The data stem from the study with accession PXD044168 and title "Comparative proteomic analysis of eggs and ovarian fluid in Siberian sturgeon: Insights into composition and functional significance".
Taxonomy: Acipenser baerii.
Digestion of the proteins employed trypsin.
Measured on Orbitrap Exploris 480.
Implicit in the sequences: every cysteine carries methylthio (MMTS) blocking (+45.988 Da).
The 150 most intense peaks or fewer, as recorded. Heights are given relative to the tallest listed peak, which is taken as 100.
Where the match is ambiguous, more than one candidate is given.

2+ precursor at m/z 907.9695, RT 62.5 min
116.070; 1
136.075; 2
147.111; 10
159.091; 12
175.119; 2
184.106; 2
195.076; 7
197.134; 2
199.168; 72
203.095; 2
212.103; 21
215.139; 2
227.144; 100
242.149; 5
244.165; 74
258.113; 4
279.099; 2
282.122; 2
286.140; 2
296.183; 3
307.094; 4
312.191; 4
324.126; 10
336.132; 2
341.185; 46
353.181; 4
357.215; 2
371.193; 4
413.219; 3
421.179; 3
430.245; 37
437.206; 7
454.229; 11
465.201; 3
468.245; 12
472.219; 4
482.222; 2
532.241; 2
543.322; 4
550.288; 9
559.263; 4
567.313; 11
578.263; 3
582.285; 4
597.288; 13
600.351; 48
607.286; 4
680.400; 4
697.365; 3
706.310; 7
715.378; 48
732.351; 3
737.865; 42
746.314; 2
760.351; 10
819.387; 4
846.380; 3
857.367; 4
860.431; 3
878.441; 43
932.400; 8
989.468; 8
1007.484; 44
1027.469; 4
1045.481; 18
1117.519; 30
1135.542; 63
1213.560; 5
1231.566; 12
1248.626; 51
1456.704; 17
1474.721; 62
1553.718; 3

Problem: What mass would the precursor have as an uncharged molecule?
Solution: Evaluating 2 × (m/z − 1.00728) gives 1813.924 Da.

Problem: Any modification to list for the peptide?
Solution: Yes. What should be reported: deamidation on N10.

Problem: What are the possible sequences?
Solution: {"ILNPEIQEYN(deam)GIWPK": "99%"}

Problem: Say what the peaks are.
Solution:
147.111  y1
244.165  y2
430.245  y3
600.351  y5
715.378  y6
878.441  y7
1007.484  y8
1135.542  y9
1248.626  y10
1474.721  y12
737.865  y12^2
567.313  b5
680.400  b6
413.219  y3-NH3
989.468  y8-H2O
1456.704  y12-H2O
550.288  b5-NH3
212.103  internal NP
242.149  internal IQ
279.099  internal YN(deam)
286.140  internal N(deam)GI
353.181  internal EIQ-H2O
371.193  internal EIQ
454.229  internal LNPE
468.245  internal PEIQ
472.219  internal N(deam)GIW
597.288  internal PEIQE
760.351  internal PEIQEY
136.075  Imm-Y
159.091  Imm-W

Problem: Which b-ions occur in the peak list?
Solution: b5 and b6.

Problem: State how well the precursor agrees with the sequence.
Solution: Error in ppm: -0.3 (calculated m/z 907.9698).

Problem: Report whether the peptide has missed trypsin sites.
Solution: No, none.